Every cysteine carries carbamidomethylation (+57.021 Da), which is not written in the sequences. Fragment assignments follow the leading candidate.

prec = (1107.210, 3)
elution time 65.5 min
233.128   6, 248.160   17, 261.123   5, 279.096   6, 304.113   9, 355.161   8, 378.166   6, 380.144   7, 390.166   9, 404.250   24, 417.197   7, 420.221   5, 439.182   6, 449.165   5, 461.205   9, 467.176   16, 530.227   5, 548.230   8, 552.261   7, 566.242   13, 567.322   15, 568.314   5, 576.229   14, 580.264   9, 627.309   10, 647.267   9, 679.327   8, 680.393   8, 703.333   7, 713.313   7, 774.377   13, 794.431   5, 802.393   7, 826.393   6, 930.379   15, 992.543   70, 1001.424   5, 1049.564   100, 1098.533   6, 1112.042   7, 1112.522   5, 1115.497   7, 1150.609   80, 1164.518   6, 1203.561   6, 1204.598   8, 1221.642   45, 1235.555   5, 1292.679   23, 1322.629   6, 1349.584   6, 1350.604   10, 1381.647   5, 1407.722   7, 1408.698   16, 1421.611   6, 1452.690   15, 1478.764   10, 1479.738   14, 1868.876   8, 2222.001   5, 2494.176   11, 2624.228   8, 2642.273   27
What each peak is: 248.16 y(2) +TK, 404.25 y(4) +GV, 567.32 y(5) +Y, 680.39 y(6) +L, 794.43 y(7) +N, 992.54 y(9) +PT, 1049.56 y(10) +G, 1150.61 y(11) +T, 1221.64 y(12) +A, 1292.68 y(13) +A, 1407.72 y(14) +D, 1478.76 y(15) +A, 2494.18 y(25), 417.20 b(4), 580.26 b(5) +Y, 679.33 b(6) +V, 826.39 b(7) +F, 1098.53 b(10) +SGK, 1381.65 b(13) +PGE, 1452.69 b(14) +A, 1164.52 b(23)++, 1204.60 y(12)-NH3, 2624.23 y(26)-NH3, 552.26 a(5), 233.13 PY-CO internal, 261.12 PY internal, 279.10 DY internal, 304.11 STD internal, 355.16 PGEA internal, 378.17 DYV internal, 380.14 TDY internal, 390.17 PYE internal, 420.22 FSGK internal, 461.21 EAPY internal, 467.18 STDY internal, 576.23 PYEAD internal, 647.27 PYEADA internal
Potential peptides:
1. ISTDYVFSGKPGEAPYEADAATGPTNLYGVTK | 99%
Mods: none | Elemental formula: C149H223N35O51 | Monoisotopic mass: 3318.5932 Da | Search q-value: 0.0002 | Source protein: RmlD-like substrate binding domain-containing protein (SMACR_03246, A0A8S8ZUG2) | Protein positions: 197-228 | Protein's organism: Sordaria macrospora | Neutral mass: 3318.608 Da | Termini: one end was not made by the enzyme | Order taken from the database: I1-D4, S8-K10, P11-E13, P15-E17, P24-T25, G29-V30, T31-K32

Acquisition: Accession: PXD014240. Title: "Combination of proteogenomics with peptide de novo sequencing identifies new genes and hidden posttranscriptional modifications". Species of origin: Sordaria macrospora. Sample conditions: strain: R19027 (wild type); genotype: wild type; genome: PRJNA391581; material: mycelium; time: 7 days; medium: BMM liquid medium; method: trypsin digestion, pH 8. Proteolysis: trypsin.